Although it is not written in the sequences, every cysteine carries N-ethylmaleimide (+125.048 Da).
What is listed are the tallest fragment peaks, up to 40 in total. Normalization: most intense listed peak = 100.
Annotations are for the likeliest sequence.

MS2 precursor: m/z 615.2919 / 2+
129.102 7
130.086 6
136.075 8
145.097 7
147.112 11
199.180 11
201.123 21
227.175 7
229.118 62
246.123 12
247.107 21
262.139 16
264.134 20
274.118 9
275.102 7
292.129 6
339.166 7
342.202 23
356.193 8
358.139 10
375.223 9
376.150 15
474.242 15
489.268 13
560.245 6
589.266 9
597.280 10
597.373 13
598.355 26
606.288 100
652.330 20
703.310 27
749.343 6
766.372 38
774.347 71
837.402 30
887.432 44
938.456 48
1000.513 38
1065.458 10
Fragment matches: 147.11 [y1] | 262.14 [y2] | 375.22 [y3] | 489.27 [y4] | 652.33 [y5] | 766.37 [y6] | 837.40 [y7] | 938.46 [y8] | 292.13 [b2] | 129.10 [y1-H2O] | 130.09 [y1-NH3] | 749.34 [y6-NH3] | 274.12 [b2-H2O] | 275.10 [b2-NH3] | 376.15 [b3-NH3] | 560.25 [b5-H2O] | 1065.46 [b9-H2O] | 264.13 [a2] | 606.29 [parent-H2O 2+] | 201.12 [internal LD-CO] | 229.12 [internal LD] | 136.08 [imm Y]
Match: QYTANYNLDK
Conf.: 0.99
Next best: none
Modified residues: none
Monoisotopic mass: 1228.5724 Da
Error: -2.6 ppm
Explained intensity: 57%
Specificity: one end was not made by the enzyme
Order not fixed by the main ion series: Q1-Y2

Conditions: The study's record names Yarrowia lipolytica and Rhodotorula toruloides. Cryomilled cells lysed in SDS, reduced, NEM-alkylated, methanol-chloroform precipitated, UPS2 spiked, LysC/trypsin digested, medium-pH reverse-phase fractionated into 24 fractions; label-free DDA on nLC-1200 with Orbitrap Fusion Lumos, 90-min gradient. The sample was digested using trypsin. Precursor fragmentation: HCD.